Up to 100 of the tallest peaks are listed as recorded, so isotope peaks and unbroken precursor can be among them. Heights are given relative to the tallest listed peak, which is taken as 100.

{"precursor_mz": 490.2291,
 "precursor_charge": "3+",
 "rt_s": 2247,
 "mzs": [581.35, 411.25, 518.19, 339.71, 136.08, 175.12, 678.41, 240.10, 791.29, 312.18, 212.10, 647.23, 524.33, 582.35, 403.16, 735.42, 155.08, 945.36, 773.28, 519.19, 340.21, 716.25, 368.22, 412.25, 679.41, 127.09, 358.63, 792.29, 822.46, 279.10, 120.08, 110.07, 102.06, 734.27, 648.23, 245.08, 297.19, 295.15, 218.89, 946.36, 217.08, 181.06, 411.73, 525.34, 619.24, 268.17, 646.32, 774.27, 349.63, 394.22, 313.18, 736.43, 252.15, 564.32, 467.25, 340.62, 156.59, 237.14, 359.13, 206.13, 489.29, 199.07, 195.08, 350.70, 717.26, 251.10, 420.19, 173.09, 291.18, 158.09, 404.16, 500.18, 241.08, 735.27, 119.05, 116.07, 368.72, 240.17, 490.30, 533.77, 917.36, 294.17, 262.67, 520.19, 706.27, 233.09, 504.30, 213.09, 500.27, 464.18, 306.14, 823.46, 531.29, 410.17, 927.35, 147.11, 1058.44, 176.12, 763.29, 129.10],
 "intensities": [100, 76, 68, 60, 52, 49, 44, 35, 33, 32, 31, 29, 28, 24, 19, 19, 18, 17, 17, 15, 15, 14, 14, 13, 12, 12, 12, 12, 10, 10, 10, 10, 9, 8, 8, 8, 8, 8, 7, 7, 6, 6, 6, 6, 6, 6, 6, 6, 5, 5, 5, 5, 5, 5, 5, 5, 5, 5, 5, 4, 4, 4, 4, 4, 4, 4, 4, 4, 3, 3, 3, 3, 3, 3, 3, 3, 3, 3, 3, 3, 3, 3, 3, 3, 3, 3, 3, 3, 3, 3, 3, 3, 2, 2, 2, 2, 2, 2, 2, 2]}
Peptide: QE[Dehydrated]YDESGPGIVHR - 40%; or QEYD[Dehydrated]ESGPGIVHR - 30%; or QEYDE[Dehydrated]SGPGIVHR - 20%
Peaks accounted for (first sequence):
| m/z | ion |
|---|---|
| 102.06 | immonium E |
| 110.07 | immonium H |
| 127.09 | internal GP-CO |
| 136.08 | immonium Y |
| 155.08 | internal GP |
| 156.59 | y2++ |
| 158.09 | y1-NH3+ |
| 175.12 | y1+ |
| 176.12 | y1+ 13C |
| 199.07 | internal ES-H2O |
| 206.13 | y3++ |
| 212.10 | a2+ |
| 217.08 | internal ES |
| 237.14 | internal VH |
| 240.10 | b2+ |
| 245.08 | internal DE |
| 251.10 | internal YD-CO |
| 262.67 | y4++ |
| 268.17 | internal PGI |
| 279.10 | internal YD |
| 291.18 | y5++ |
| 294.17 | y2-H2O+ |
| 295.15 | y2-NH3+ |
| 312.18 | y2+ |
| 313.18 | y2+ 13C |
| 339.71 | y6++ |
| 340.21 | y6++ 13C |
| 368.22 | y7++ |
| 368.72 | y7++ 13C |
| 394.22 | y3-NH3+ |
| 403.16 | b3+ |
| 404.16 | b3+ 13C |
| 411.25 | y3+ |
| 411.73 | y8++ |
| 412.25 | y3+ 13C |
| 467.25 | y9-H2O++ |
| 500.18 | b4-H2O+ |
| 504.30 | internal PGIVH |
| 518.19 | b4+ |
| 519.19 | b4+ 13C |
| 520.19 | b4+ 13C2 |
| 524.33 | y4+ |
| 525.34 | y4+ 13C |
| 533.77 | y10++ |
| 564.32 | y5-NH3+ |
| 581.35 | y5+ |
| 582.35 | y5+ 13C |
| 619.24 | a5+ |
| 647.23 | b5+ |
| 648.23 | b5+ 13C |
| 678.41 | y6+ |
| 679.41 | y6+ 13C |
| 706.27 | a6+ |
| 716.25 | b6-H2O+ |
| 717.26 | b6-H2O+ 13C |
| 734.27 | b6+ |
| 735.27 | b6+ 13C |
| 735.42 | y7+ |
| 736.43 | y7+ 13C |
| 763.29 | a7+ |
| 773.28 | b7-H2O+ |
| 774.27 | b7-H2O+ 13C |
| 791.29 | b7+ |
| 792.29 | b7+ 13C |
| 822.46 | y8+ |
| 823.46 | y8+ 13C |
| 917.36 | a9+ |
| 927.35 | b9-H2O+ |
| 945.36 | b9+ |
| 946.36 | b9+ 13C |
| 1058.44 | b10+ |

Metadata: The sample analysed here came from Drosophila melanogaster. The sample: material: flight muscle. Digestion protease: trypsin. Data were collected with HCD fragmentation on Q Exactive HF.